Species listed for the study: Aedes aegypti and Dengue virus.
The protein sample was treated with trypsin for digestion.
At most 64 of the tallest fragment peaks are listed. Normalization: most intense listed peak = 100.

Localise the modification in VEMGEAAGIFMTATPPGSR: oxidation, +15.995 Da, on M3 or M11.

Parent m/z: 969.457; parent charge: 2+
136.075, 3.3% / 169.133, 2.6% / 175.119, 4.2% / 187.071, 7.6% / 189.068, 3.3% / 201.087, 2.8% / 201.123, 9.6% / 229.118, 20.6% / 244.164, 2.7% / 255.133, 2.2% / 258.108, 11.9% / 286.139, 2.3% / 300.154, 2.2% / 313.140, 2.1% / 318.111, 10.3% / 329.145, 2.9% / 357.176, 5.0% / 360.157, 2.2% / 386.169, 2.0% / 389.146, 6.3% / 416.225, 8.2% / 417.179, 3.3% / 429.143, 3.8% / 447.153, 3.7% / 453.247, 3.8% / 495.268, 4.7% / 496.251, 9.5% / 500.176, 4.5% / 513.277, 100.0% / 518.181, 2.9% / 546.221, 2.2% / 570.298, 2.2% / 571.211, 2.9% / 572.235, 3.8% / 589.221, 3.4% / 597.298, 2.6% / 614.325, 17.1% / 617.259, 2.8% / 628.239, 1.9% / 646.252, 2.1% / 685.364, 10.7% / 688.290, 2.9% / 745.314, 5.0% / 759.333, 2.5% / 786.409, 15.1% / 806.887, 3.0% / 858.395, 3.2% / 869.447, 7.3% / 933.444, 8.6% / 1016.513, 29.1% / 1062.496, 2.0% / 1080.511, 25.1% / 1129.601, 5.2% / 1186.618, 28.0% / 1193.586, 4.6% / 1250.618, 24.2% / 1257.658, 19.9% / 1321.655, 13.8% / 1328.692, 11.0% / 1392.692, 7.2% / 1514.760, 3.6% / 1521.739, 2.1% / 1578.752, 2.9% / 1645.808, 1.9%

site: M11 | peptide: VEMGEAAGIFM(+15.99)TATPPGSR. The assignment to M11 agrees with y10 at 1080.511, y12 at 1250.618 and y13 at 1321.655, while the assignment to M3 does not.

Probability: 0.99
Peak assignments: y1 (175.119); GE internal (187.071); MG internal (189.068); EA internal (201.087); a2 (201.123); b2 (229.118); GEA internal (258.108); EMG internal (318.111); GEAA internal (329.145); b3 (360.157); MGEA internal (389.146); y4 (416.225); b4 (417.179); EMGE internal (447.153); y5-H2O (495.268); y5-NH3 (496.251); y5 (513.277); b5 (546.221); y11++ (597.298); y6 (614.325); b6 (617.259); y7 (685.364); b7 (688.290); b8 (745.314); y8 (786.409); b9 (858.395); y9-CH4SO (869.447); y9 (933.444); y10-CH4SO (1016.513); y10-H2O (1062.496); y10 (1080.511); y11-CH4SO (1129.601); y12-CH4SO (1186.618); y11 (1193.586); y12 (1250.618); y13-CH4SO (1257.658); y13 (1321.655); y14-CH4SO (1328.692); y14 (1392.692); y16-CH4SO (1514.760); y15 (1521.739); y16 (1578.752)